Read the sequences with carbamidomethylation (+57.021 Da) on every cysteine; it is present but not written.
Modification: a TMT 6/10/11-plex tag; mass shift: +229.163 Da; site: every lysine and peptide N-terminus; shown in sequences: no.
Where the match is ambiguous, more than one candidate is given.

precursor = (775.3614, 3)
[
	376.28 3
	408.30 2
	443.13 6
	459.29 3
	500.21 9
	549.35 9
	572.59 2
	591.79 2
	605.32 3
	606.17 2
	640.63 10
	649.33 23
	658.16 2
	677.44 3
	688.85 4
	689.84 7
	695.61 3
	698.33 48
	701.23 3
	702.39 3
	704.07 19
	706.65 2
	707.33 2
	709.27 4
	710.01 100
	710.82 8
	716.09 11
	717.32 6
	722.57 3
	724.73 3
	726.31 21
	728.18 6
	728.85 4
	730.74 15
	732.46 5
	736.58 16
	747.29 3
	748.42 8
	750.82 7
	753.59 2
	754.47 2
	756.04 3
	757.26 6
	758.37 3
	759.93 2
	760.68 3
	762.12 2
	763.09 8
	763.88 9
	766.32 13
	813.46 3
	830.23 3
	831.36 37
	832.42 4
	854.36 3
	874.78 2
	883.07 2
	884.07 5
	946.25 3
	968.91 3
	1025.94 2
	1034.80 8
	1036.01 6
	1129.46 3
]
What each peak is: y1 = 376.28 | b5-98(2+) = 500.21 | b5(2+) = 549.35 | b8-98(2+) = 640.63 | b8(2+) = 689.84 | b9-98(2+) = 698.33 | y5-18 = 813.46 | y5 = 831.36 | y5 13C = 832.42
Peptide call: NKNS[+79.9663]DGGS[+79.9663]DPETQK
Estimated confidence: 0.99
Also possible: -
Formula: C81[13C]12H155N22[15N]3O39P2 | Calculated monoisotopic mass: 2323.0703 Da | Intensity explained: 25% | Backbone bonds with an ion: 4 of 13 | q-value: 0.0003 | Measured neutral mass: 2323.062 Da | Stretches of unproven order: N1-D5, G6-S8, P10-Q13

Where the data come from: Species of origin: Homo sapiens. Experimental condition: strain: HEK293T; material: cells; extract: phosphopeptide enrichment (Fe-NTA); fraction: 4. enzyme=trypsin. MS2 spectra: CID, acquired on Orbitrap Fusion Lumos. Fragment tolerance: 0.5 m/z.